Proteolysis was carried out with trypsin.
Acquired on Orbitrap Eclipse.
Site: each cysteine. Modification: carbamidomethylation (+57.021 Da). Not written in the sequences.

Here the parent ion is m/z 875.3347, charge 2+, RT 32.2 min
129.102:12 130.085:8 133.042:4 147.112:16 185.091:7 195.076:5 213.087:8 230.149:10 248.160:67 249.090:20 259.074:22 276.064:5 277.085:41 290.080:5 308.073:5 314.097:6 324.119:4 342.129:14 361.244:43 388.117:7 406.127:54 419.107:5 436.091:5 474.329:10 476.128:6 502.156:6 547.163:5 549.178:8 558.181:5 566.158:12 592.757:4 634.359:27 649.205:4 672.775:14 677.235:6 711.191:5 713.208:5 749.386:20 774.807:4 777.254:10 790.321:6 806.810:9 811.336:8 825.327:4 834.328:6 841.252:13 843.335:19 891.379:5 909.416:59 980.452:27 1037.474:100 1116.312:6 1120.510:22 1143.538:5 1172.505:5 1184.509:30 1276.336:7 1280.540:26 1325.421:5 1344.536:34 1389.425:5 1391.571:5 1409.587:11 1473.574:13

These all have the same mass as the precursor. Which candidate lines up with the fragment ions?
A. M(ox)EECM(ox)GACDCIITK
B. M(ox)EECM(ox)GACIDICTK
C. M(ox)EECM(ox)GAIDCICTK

Choice A (M(ox)EECM(ox)GACDCIITK). b and y ions with a match: 21 for A, 15 for B and 14 for C.

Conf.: 99%
Fragment annotation:
147.112	y1
248.160	y2
361.244	y3
474.329	y4
634.359	y5
749.386	y6
909.416	y7
980.452	y8
1037.474	y9
1184.509	y10
592.757	y10++
1344.536	y11
672.775	y11++
1473.574	y12
277.085	b2
406.127	b3
566.158	b4
841.252	b7
1116.312	b9
1276.336	b10
1389.425	b11
129.102	y1-H2O
130.085	y1-NH3
230.149	y2-H2O
1120.510	y10-CH4SO
1280.540	y11-CH4SO
1409.587	y12-CH4SO
213.087	b2-CH4SO
259.074	b2-H2O
342.129	b3-CH4SO
388.117	b3-H2O
502.156	b4-CH4SO
777.254	b7-CH4SO
1325.421	b11-CH4SO
249.090	a2
843.335	p-CH4SO++
276.064	internal-CD
290.080	internal-EC
308.073	internal-CM(ox)
549.178	internal-CDCI
133.042	imm. C(cam)